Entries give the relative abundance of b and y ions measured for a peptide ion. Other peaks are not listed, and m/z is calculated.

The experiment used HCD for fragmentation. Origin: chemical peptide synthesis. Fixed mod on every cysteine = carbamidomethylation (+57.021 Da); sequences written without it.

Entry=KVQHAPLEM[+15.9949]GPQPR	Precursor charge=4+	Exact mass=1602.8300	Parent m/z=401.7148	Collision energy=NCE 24
• 452.256 : 100.0 = b8++
• 272.172 : 96.0 = y2
• 497.283 : 66.0 = y4
• 554.284 : 55.0 = b10++
• 387.735 : 46.0 = b7++
• 249.145 : 37.0 = y4++
• 400.230 : 29.0 = y3
• 350.852 : 25.0 = b9+++
• 493.288 : 22.0 = b4
• 525.774 : 17.0 = b9++
• 247.148 : 16.0 = b4++
• 564.325 : 16.0 = b5
• 282.666 : 15.0 = b5++
• 520.763 : 15.0 = y9++
• 175.119 : 12.0 = y1
• 331.193 : 10.0 = b6++
• 277.656 : 7.0 = y5++
• 136.589 : 5.0 = y2++
• 602.811 : 3.0 = b11++
• 774.462 : 3.0 = b7
• 301.840 : 2.0 = b8+++
• 356.229 : 2.0 = b3
• 369.859 : 2.0 = b10+++
• 402.210 : 2.0 = b11+++
• 701.340 : 2.0 = y6
• 830.383 : 2.0 = y7
• 903.505 : 2.0 = b8

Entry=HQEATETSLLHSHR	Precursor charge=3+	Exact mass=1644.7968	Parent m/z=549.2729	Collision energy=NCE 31
• 536.269 : 100.0 = y4
• 649.353 : 58.0 = y5
• 399.210 : 51.0 = y3
• 268.638 : 44.0 = y4++
• 266.125 : 37.0 = b2
• 690.847 : 31.0 = y12++
• 175.119 : 28.0 = y1
• 849.469 : 24.0 = y7
• 754.876 : 23.0 = y13++
• 696.295 : 20.0 = b6
• 884.374 : 19.0 = b8
• 475.762 : 18.0 = y8++
• 762.437 : 17.0 = y6
• 1110.543 : 16.0 = b10
• 325.180 : 15.0 = y5++
• 950.517 : 15.0 = y8
• 997.458 : 15.0 = b9
• 312.178 : 10.0 = y2
• 425.238 : 10.0 = y7++
• 590.807 : 10.0 = y10++
• 626.326 : 10.0 = y11++
• 797.342 : 9.0 = b7
• 381.722 : 8.0 = y6++
• 567.252 : 8.0 = b5
• 395.167 : 7.0 = b3
• 466.204 : 7.0 = b4
• 1079.559 : 4.0 = y9
• 1180.607 : 4.0 = y10
• 284.130 : 3.0 = b5++
• 624.304 : 3.0 = b11++
• 667.820 : 3.0 = b12++
• 1251.644 : 2.0 = y11

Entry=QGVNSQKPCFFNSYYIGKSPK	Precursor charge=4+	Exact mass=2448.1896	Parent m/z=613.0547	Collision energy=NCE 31
• 516.314 : 100.0 = y5
• 629.398 : 79.0 = y6
• 792.461 : 76.0 = y7
• 854.414 : 43.0 = y14++
• 244.166 : 34.0 = y2
• 331.198 : 32.0 = y3
• 396.734 : 17.0 = y7++
• 684.340 : 16.0 = y17+++
• 147.113 : 15.0 = y1
• 285.156 : 15.0 = b3
• 955.525 : 15.0 = y8
• 315.203 : 14.0 = y6++
• 722.354 : 14.0 = y18+++
• 186.087 : 13.0 = b2
• 1042.557 : 11.0 = y9
• 478.266 : 10.0 = y8++
• 521.782 : 10.0 = y9++
• 652.338 : 9.0 = y11++
• 1156.600 : 9.0 = y10
• 612.643 : 8.0 = y15+++
• 569.945 : 7.0 = y14+++
• 578.803 : 7.0 = y10++
• 725.872 : 7.0 = y12++
• 747.843 : 7.0 = b13++
• 805.887 : 7.0 = y13++
• 918.461 : 7.0 = y15++
• 459.293 : 6.0 = y4
• 982.490 : 6.0 = y16++
• 614.289 : 5.0 = b6
• 704.327 : 5.0 = b12++
• 258.661 : 4.0 = y5++
• 573.772 : 4.0 = b10++
• 647.306 : 4.0 = b11++
• 1083.028 : 4.0 = y18++
• 1303.668 : 4.0 = y11
• 655.329 : 3.0 = y16+++
• 399.199 : 2.0 = b4
• 486.231 : 2.0 = b5
• 768.369 : 2.0 = b20+++
• 829.375 : 2.0 = b14++
• 910.907 : 2.0 = b15++
• 967.449 : 2.0 = b16++

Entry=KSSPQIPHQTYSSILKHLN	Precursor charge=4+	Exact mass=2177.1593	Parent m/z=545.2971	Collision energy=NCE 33
• 133.061 : 100.0 = y1
• 624.383 : 78.1 = y5
• 383.204 : 71.9 = y3
• 769.410 : 56.3 = y13++
• 552.793 : 51.6 = b10++
• 626.007 : 43.7 = y16+++
• 528.278 : 32.8 = b5
• 641.362 : 32.8 = b6
• 246.145 : 26.6 = y2
• 312.695 : 26.6 = y5++
• 502.270 : 25.0 = b9++
• 513.276 : 25.0 = y13+++
• 721.357 : 25.0 = b13++
• 634.325 : 18.7 = b11++
• 720.883 : 15.6 = y12++
• 216.134 : 14.1 = b2
• 369.237 : 14.1 = y6++
• 677.841 : 14.1 = b12++
• 303.166 : 12.5 = b3
• 264.642 : 10.9 = b5++
• 412.753 : 10.9 = y7++
• 438.240 : 10.9 = b8++
• 588.325 : 10.9 = y10++
• 655.018 : 10.9 = y17+++
• 737.467 : 10.9 = y6
• 824.499 : 10.9 = y7
• 825.952 : 10.9 = y14++
• 645.015 : 9.4 = b17+++
• 652.354 : 9.4 = y11++
• 911.531 : 9.4 = y8
• 938.507 : 9.4 = y16++
• 456.269 : 7.8 = y8++
• 682.709 : 7.8 = b18+++
• 875.473 : 6.2 = b8
• 537.801 : 4.7 = y9++
• 777.899 : 4.7 = b14++
• 889.981 : 4.7 = y15++
• 321.184 : 3.1 = b6++
• 452.230 : 3.1 = b12+++
• 480.925 : 3.1 = y12+++
• 684.029 : 3.1 = y18+++
• 834.441 : 3.1 = b15++
• 1074.594 : 3.1 = y9
• 1175.642 : 3.1 = y10
• 256.153 : 1.6 = y4++

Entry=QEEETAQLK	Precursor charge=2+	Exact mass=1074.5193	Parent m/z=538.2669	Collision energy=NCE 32
• 560.340 : 100.0 = y5
• 818.425 : 86.0 = y7
• 459.293 : 61.0 = y4
• 689.383 : 58.0 = y6
• 260.197 : 55.0 = y2
• 147.113 : 45.0 = y1
• 388.255 : 26.0 = y3
• 258.108 : 20.0 = b2
• 947.468 : 19.0 = y8
• 387.151 : 6.0 = b3
• 280.674 : 4.0 = y5++

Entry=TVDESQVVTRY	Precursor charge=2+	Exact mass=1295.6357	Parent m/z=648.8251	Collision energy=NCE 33
• 1096.527 : 100.0 = y9
• 852.457 : 38.0 = y7
• 538.298 : 27.0 = y4
• 637.367 : 25.0 = y5
• 201.123 : 24.0 = b2
• 981.500 : 23.0 = y8
• 765.425 : 18.0 = y6
• 439.230 : 17.0 = y3
• 316.150 : 14.0 = b3
• 338.182 : 5.0 = y2
• 182.081 : 4.0 = y1
• 445.193 : 3.0 = b4
• 759.352 : 2.0 = b7
• 1195.595 : 2.0 = y10
• 660.284 : 1.0 = b6

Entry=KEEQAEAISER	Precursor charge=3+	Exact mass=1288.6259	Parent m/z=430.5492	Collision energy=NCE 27
• 391.194 : 100.0 = y3
• 575.315 : 74.0 = y5
• 504.278 : 53.0 = y4
• 586.283 : 34.0 = b5
• 715.326 : 30.0 = b6
• 786.363 : 29.0 = b7
• 515.246 : 21.0 = b4
• 704.357 : 13.0 = y6
• 175.119 : 10.0 = y1
• 252.642 : 9.0 = y4++
• 304.162 : 6.0 = y2
• 258.127 : 5.0 = b4++
• 358.167 : 5.0 = b6++
• 387.187 : 5.0 = b3
• 196.100 : 4.0 = y3++
• 293.645 : 4.0 = b5++
• 393.685 : 2.0 = b7++
• 775.394 : 2.0 = y7

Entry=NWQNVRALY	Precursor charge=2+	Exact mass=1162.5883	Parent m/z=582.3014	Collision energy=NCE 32
• 863.473 : 100.0 = y7
• 735.415 : 59.0 = y6
• 182.081 : 23.0 = y1
• 301.130 : 17.0 = b2
• 522.303 : 14.0 = y4
• 435.222 : 13.0 = b7++
• 621.372 : 13.0 = y5
• 869.438 : 11.0 = b7
• 429.188 : 9.0 = b3
• 982.522 : 7.0 = b8
• 798.401 : 5.0 = b6
• 295.165 : 4.0 = y2